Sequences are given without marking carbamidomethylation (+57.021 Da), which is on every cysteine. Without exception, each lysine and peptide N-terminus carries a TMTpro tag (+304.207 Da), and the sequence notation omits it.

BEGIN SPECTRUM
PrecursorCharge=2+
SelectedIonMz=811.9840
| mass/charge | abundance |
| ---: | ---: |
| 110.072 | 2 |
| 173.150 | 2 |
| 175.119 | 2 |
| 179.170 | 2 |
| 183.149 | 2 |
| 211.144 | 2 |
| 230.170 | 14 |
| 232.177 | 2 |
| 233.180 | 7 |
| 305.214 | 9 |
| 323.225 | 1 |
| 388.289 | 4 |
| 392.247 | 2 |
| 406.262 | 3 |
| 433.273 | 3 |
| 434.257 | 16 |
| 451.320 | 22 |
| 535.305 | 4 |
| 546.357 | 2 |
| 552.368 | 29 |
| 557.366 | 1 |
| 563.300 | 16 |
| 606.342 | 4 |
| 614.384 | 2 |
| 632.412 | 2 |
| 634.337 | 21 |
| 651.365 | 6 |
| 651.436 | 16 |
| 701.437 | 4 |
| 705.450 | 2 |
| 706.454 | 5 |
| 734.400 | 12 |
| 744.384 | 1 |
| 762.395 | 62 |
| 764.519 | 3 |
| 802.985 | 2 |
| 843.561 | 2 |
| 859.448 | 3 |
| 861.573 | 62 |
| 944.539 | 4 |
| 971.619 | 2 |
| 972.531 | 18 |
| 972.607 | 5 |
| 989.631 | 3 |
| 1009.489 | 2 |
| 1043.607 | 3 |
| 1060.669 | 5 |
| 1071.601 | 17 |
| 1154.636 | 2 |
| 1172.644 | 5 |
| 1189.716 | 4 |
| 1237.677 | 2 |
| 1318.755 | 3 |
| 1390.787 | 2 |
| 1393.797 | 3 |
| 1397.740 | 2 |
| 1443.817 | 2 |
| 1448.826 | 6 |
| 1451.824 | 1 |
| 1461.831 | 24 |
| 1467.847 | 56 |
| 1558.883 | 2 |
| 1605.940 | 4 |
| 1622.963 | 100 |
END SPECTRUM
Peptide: EEAQPLVTK (confidence 0.99)
Calculated mass: 1621.9536 Da
Precursor mass error: -0.1 ppm
Matched intensity: 73%
Bonds covered: 8 of 8
Protein: Heterogeneous nuclear ribonucleoprotein U-like protein 2 (HNRNPUL2, A0A9F5JCL6)
Protein's organism: Python bivittatus
Precursor neutral mass: 1621.953 Da
Stretches of unproven order: none
Ion assignments:
183.149: int. PL-CO
211.144: int. PL
305.214: whole tag
406.262: a1
434.257: b1
451.320: y1
535.305: a2
552.368: y2
563.300: b2
606.342: a3
634.337: b3
651.436: y3
734.400: a4
744.384: b4-H2O
762.395: b4
764.519: y4
802.985: prec-H2O 2+
843.561: y5-H2O
859.448: b5
861.573: y5
944.539: a6
971.619: y6-H2O
972.531: b6
972.607: y6-NH3
989.631: y6
1043.607: a7
1060.669: y7
1071.601: b7
1154.636: b8-H2O
1172.644: b8
1189.716: y8
1622.963: prec

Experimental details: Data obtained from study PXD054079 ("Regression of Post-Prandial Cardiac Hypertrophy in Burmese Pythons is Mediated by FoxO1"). Sample species: Python bivittatus. Sample conditions: material: heart ventricle tissue; mixed: pooled feeding timepoints (TMT multiplex). The enzyme used for digestion was trypsin. The mass spectrometer was Q Exactive HF-X. Fragment peaks have been charge-reduced to 1+ wherever their charge could be determined.